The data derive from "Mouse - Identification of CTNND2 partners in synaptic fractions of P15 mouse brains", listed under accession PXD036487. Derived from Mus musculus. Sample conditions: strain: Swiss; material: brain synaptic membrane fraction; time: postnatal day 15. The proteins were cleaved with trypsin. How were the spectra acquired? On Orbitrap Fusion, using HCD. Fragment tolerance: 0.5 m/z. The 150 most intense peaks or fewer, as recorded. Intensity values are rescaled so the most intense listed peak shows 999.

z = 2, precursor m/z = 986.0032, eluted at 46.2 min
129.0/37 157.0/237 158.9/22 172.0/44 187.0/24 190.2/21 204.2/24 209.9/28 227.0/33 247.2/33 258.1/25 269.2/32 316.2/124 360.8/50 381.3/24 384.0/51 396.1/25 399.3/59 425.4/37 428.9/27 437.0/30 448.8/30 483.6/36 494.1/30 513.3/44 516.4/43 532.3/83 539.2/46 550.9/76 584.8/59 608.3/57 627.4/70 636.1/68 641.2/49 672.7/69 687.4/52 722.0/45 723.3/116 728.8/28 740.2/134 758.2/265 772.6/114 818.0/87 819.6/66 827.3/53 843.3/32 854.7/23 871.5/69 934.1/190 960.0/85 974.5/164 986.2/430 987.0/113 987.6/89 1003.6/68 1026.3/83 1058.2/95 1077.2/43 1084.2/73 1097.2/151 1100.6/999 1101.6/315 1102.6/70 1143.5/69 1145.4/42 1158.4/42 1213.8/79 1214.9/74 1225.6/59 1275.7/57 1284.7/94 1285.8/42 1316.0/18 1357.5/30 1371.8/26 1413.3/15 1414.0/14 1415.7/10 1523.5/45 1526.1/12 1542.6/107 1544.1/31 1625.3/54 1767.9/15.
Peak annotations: 129.0 -> y1-H2O; 187.0 -> b2; 316.2 -> b3; 532.3 -> y5; 550.9 -> y11²⁺; 687.4 -> b6; 740.2 -> b7-H2O; 758.2 -> b7; 843.3 -> a8; 871.5 -> b8; 1003.6 -> y10; 1100.6 -> y11; 1101.6 -> y11 iso1; 1213.8 -> y12; 1214.9 -> y12 iso1; 1284.7 -> y13; 1285.8 -> y13 iso1; 1542.6 -> y15; 1767.9 -> y17-NH3
Interpretation: SVELEEALPPTSADGTARK
Match confidence: almost certain
Modifications: none; Molecular formula: C83H139N23O32; Monoisotopic mass: 1969.9956 Da; Precursor mass error: -1.9 ppm; Explained intensity: 40%; Protein match: H1.10 linker histone (H1f10, A0A991ENW0); Protein positions: 53-71; Taxon: Mus musculus; Measured neutral mass: 1969.992 Da; Order not shown by the fragments: S1-V2, P10-D14, G15-K19